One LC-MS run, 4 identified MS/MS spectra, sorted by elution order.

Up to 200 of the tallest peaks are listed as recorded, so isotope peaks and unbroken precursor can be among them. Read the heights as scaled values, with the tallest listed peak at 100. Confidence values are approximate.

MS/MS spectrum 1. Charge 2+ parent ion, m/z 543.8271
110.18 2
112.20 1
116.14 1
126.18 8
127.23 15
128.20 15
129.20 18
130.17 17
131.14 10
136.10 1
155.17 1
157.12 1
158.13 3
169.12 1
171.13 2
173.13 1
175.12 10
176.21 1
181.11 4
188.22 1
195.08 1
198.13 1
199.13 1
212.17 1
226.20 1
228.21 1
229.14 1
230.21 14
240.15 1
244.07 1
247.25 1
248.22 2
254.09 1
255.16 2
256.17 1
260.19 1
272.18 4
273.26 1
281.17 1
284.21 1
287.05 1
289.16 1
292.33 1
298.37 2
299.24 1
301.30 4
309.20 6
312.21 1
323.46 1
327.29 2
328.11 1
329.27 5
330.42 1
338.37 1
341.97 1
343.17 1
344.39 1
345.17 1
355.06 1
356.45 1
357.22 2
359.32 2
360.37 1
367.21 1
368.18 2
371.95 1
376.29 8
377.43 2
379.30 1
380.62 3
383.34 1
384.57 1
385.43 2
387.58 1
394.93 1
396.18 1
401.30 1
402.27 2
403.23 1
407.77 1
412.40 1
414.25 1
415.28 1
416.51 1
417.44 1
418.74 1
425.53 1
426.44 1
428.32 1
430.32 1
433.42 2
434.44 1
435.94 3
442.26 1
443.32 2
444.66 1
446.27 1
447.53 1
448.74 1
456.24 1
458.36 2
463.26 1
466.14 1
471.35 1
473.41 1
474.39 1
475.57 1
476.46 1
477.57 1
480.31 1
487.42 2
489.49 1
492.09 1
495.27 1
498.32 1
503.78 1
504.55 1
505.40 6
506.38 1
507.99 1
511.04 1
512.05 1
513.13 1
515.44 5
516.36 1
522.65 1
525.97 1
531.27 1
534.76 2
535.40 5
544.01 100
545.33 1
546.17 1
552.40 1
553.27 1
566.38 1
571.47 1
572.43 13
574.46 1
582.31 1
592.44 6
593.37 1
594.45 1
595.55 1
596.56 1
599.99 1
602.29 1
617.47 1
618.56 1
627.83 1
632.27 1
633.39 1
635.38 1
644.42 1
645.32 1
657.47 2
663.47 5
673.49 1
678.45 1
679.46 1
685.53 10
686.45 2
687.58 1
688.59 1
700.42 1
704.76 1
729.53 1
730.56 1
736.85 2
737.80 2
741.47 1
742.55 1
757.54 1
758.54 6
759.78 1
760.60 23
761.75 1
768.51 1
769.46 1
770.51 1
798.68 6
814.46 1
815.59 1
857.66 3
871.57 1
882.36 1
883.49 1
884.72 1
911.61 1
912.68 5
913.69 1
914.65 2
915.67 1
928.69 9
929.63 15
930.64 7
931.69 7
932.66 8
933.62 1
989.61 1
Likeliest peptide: [+229.1629]-VNEILNR
Est. probability: 99%
Error: +0.0 ppm
Cleavages seen: 6 of 6
Peak identities: [(572.43, "b3"), (685.53, "b4"), (175.12, "y1"), (758.54, "y6"), (798.68, "b5"), (515.44, "y4"), (912.68, "b6"), (329.27, "b1"), (272.18, "y2-17"), (301.30, "a1"), (158.13, "y1-17"), (443.32, "b2"), (657.47, "a4"), (686.45, "b4+i"), (644.42, "y5"), (516.36, "y4+i"), (913.69, "b6+i")]

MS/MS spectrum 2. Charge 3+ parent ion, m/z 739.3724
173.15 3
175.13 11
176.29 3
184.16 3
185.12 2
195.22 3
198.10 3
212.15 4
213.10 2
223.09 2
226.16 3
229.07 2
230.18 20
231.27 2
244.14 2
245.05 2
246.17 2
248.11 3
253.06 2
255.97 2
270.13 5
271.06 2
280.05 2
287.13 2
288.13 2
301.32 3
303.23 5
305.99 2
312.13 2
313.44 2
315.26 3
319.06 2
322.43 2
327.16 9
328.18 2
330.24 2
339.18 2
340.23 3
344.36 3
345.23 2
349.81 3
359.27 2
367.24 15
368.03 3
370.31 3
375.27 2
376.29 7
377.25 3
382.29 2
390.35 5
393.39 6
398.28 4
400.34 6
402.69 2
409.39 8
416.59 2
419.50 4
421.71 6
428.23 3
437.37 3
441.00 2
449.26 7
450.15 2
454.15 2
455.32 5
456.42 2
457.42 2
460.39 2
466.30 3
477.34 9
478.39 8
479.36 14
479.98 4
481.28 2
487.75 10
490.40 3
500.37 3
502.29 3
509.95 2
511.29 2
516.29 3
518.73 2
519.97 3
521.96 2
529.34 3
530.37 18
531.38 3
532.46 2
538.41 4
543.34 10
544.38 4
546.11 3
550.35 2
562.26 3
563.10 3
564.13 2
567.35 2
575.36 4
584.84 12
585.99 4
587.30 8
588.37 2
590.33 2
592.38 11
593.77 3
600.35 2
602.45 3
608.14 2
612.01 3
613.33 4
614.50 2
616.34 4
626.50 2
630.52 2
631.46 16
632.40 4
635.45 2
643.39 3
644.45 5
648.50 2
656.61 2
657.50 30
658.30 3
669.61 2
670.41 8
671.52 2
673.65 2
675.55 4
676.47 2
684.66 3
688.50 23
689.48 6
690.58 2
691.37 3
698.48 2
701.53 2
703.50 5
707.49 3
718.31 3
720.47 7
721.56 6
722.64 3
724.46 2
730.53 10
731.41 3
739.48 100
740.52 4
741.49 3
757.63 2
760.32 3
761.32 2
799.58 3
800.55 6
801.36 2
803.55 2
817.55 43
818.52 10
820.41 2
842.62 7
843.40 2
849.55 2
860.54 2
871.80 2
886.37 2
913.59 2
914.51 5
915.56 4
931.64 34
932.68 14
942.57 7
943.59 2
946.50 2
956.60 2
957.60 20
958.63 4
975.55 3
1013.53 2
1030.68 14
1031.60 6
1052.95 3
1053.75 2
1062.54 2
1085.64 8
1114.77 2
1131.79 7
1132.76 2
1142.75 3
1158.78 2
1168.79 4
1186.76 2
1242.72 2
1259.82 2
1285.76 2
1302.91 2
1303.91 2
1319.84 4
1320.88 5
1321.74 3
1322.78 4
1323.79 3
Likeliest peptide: [+229.1629]-HYTGPGDQTVNPQNGFVR
Est. probability: 99%
Error: -0.9 ppm
Cleavages seen: 15 of 17
Peak identities: [(817.55, "y7"), (931.64, "y8"), (688.50, "b4"), (957.60, "b7"), (530.37, "b2"), (631.46, "b3"), (367.24, "b1"), (1030.68, "y9"), (932.68, "y8+i"), (479.36, "b7^2"), (175.13, "y1"), (592.38, "y5"), (543.34, "b8^2"), (818.52, "y7+i"), (478.39, "y4"), (1085.64, "b8"), (409.39, "y7^2"), (1131.79, "y10"), (720.47, "y6"), (842.62, "b6"), (689.48, "b4+i"), (800.55, "y7-17"), (393.39, "b5^2"), (1031.60, "y9+i"), (703.50, "y6-17"), (914.51, "y8-17"), (632.40, "b3+i"), (575.36, "y5-17"), (958.63, "b7+i"), (531.38, "b2+i"), (1186.76, "b9"), (1285.76, "b10"), (1132.76, "y10+i"), (1259.82, "y11"), (801.36, "y7-17+i")]

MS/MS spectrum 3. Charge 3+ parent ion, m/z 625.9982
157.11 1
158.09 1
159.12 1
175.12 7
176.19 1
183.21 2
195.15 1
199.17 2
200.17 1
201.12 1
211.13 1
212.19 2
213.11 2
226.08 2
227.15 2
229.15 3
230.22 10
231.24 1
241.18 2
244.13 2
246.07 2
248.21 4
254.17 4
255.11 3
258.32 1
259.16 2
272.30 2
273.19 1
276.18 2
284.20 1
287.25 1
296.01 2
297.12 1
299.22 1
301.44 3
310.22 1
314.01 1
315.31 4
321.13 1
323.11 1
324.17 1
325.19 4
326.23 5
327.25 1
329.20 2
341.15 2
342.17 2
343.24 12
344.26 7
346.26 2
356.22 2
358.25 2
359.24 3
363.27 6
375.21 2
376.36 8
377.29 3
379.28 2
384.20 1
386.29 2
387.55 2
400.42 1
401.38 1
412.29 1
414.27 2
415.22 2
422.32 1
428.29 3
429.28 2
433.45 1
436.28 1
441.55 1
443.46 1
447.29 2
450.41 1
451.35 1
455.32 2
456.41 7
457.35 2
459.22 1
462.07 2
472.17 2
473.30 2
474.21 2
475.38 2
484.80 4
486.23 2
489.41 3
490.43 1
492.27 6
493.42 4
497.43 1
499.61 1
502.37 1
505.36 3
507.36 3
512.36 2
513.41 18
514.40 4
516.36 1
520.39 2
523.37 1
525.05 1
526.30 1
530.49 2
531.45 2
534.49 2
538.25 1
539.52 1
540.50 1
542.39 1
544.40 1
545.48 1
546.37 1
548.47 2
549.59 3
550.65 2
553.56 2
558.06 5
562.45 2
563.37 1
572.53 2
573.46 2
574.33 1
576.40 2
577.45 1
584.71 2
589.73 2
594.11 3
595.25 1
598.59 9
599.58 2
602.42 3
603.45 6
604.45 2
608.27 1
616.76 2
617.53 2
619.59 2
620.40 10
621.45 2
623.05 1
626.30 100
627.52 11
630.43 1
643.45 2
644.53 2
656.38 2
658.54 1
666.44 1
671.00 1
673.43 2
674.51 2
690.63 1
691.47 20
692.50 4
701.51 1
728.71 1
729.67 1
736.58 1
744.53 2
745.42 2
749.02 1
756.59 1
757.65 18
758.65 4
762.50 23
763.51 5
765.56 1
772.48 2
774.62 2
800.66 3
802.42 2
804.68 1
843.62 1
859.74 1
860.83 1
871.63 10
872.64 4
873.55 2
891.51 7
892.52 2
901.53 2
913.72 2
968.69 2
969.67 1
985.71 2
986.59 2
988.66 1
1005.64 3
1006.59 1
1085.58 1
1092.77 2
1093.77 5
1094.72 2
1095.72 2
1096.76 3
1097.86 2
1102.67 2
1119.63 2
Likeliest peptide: [+229.1629]-LIGLMNNEAAQESTR
Est. probability: 99%
Error: +0.2 ppm
Cleavages seen: 13 of 14
Peak identities: [(762.50, "y7"), (691.47, "y6"), (513.41, "b3"), (757.65, "b12^2"), (343.24, "b1"), (620.40, "y5"), (871.63, "b6"), (456.41, "b2"), (891.51, "y8"), (175.12, "y1"), (363.27, "y3"), (492.27, "y4"), (763.51, "y7+i"), (558.06, "b8^2"), (692.50, "y6+i"), (872.64, "b6+i"), (514.40, "b3+i"), (315.31, "a1"), (457.35, "b2+i"), (985.71, "b7"), (276.18, "y2"), (621.45, "y5+i"), (1119.63, "y10"), (892.52, "y8+i"), (986.59, "b7+i")]

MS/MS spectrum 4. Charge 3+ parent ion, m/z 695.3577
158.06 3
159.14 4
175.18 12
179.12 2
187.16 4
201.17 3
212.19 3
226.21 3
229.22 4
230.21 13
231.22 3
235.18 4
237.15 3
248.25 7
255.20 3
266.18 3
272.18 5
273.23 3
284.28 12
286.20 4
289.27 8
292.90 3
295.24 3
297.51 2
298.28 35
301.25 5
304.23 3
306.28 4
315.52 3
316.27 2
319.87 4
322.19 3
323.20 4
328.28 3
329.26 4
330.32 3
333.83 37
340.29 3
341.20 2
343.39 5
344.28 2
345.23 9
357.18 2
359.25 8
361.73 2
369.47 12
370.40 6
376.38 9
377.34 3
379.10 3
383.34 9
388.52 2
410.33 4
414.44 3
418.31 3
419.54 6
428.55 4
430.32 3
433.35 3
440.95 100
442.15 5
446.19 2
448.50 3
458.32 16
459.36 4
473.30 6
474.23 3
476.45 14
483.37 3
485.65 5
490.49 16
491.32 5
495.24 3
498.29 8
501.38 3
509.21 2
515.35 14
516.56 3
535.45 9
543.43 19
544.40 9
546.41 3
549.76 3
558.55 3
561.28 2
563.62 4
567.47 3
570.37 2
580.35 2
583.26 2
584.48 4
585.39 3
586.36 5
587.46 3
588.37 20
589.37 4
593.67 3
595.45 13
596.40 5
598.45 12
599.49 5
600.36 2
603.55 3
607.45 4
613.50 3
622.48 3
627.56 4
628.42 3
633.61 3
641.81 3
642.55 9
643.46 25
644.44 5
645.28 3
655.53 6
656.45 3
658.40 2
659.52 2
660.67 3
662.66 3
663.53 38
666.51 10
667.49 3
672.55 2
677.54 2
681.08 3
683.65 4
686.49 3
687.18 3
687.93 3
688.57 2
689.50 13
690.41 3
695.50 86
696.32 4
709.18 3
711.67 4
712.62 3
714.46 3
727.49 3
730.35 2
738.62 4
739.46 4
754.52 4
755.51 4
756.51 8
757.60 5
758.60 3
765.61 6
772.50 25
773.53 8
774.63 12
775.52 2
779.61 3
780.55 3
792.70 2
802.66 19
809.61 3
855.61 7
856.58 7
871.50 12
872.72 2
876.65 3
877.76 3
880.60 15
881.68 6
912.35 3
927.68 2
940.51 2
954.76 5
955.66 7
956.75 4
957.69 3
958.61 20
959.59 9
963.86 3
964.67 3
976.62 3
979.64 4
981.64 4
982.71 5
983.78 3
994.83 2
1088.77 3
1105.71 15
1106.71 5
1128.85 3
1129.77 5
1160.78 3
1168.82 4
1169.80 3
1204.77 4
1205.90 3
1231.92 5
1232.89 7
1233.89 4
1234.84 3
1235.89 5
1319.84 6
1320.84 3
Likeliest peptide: [+229.1629]-DLHAVDVFSVEGAPENR
Est. probability: 99%
Error: -1.2 ppm
Cleavages seen: 15 of 16
Peak identities: [(440.95, "b6^2"), (333.83, "b4^2"), (298.28, "b3^2"), (643.46, "y6"), (772.50, "y7"), (958.61, "y9"), (543.43, "y15^3"), (458.32, "b2"), (490.49, "b7^2"), (880.60, "b6"), (1105.71, "y10"), (515.35, "y4"), (689.50, "p-18^3"), (595.45, "b3"), (598.45, "b9-18^2"), (871.50, "y8"), (175.18, "y1"), (666.51, "b4"), (383.34, "b5^2"), (345.23, "b1"), (959.59, "y9+i"), (289.27, "y2"), (773.53, "y7+i"), (881.68, "b6+i"), (765.61, "b5"), (1106.71, "y10+i"), (644.44, "y6+i"), (596.40, "b3+i"), (979.64, "b7"), (1204.77, "y11"), (459.36, "b2+i"), (1205.90, "y11+i"), (667.49, "b4+i"), (418.31, "y3")]

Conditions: The sample under study is from Homo sapiens. Proteins were digested with trypsin. Data were collected with HCD fragmentation on Orbitrap Fusion. Expect fragment mass errors of up to 0.5 m/z.